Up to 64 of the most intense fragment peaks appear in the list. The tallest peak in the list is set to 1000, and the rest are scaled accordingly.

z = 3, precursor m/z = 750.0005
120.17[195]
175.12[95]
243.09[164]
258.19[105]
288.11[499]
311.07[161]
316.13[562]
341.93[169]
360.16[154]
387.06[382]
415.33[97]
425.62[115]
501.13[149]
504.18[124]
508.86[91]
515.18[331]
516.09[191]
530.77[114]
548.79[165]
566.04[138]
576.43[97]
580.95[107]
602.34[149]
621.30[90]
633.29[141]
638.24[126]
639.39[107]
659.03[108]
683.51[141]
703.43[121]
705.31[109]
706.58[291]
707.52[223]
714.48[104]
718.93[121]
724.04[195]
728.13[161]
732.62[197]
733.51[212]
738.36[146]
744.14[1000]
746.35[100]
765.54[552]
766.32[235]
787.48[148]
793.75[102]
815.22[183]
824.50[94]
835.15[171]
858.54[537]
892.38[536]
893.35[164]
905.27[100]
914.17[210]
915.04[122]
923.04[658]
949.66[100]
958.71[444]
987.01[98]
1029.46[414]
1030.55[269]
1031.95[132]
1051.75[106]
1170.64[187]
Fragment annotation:
y1 +R: 175.12
y3 +NA: 360.16
y6 +SAD: 633.29
y9 +GSD: 892.38
y10 +H: 1029.46
y10^2: 515.18
y15^2: 765.54
y16^2 +V: 815.22
y17^2 +S: 858.54
y18^2 +E: 923.04
y19^2 +A: 958.71
y20^2 +F: 1031.95
b8: 905.27
b2-NH3: 316.13
b5-H2O: 602.34
precursor-H2O^3: 744.14
imm(F): 120.17
y9 isotope: 893.35
y10 isotope: 1030.55
Possible identities:
1. (+57.02)-QFAESVGENTVHGSDSADNAR [50%]
2. none of these [50%]
Measured neutral mass: 2246.980 Da

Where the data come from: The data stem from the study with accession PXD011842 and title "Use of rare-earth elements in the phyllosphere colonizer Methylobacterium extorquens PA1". Sample organism: Methylorubrum extorquens PA1. Conditions of this sample: strain: PA1; material: bacterial cells. Protease: trypsin. Spectra were acquired by HCD fragmentation; the instrument was Orbitrap Fusion. Fragment tolerance: 0.5 m/z.